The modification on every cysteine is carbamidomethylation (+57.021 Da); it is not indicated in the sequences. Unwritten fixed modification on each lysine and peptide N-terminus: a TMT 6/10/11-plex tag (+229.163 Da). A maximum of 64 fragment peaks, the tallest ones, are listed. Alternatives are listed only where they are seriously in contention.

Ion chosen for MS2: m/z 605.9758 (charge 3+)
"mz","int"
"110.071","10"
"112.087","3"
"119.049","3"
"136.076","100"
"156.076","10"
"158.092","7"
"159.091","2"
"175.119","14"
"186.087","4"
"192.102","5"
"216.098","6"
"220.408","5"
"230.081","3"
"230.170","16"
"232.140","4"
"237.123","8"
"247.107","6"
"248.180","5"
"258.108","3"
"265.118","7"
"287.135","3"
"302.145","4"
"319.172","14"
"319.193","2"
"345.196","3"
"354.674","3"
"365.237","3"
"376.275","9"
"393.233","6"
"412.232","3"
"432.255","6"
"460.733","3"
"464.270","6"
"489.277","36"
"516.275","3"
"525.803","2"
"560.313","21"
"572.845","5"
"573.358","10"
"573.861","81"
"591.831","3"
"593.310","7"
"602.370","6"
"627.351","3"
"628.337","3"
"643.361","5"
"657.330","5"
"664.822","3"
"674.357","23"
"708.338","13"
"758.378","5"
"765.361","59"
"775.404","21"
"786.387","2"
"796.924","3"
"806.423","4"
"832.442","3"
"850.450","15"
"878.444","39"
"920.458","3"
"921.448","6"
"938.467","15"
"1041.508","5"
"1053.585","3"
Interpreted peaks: y1 +R at 175.12, y2 +G at 232.14, y3 +S at 319.17, y4 +L at 432.26, y5 +G at 489.28, y6 +A at 560.31, y7 +N at 674.36, y8 +T at 775.40, y9 +Y at 938.47, b1 +Y at 393.23, b2 +A at 464.27, b3 +E at 593.31, b4 +D at 708.34, b5 +G at 765.36, b6 +I at 878.44, b7 +Y at 1041.51, y1-NH3 at 158.09, y3-NH3 at 302.15, y7-NH3 at 657.33, y8-NH3 at 758.38, y9-H2O at 920.46, y9-NH3 at 921.45, y9-H2O++ at 460.73, a1 at 365.24, a6 at 850.45, internal-NA at 186.09, internal-TN at 216.10, internal-YT-CO at 237.12, internal-YT-H2O at 247.11, internal-YT at 265.12, internal-TNA at 287.14, R-NH3 immonium at 112.09, Y immonium at 136.08, tag ion at 230.17
Possible peptides: {"YAEDGIYTNAGLSGR": "99%"}
Mods: only the fixed ones | Calculated mass: 1814.9002 Da | Precursor error: +3.0 ppm | Share of listed intensity explained: 71% | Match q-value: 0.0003 | Neutral mass: 1814.906 Da

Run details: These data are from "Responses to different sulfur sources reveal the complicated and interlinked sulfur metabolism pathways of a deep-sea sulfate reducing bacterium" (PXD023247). Sample from Oceanidesulfovibrio marinus. Protease used: trypsin. Measured on Q Exactive Plus (HCD).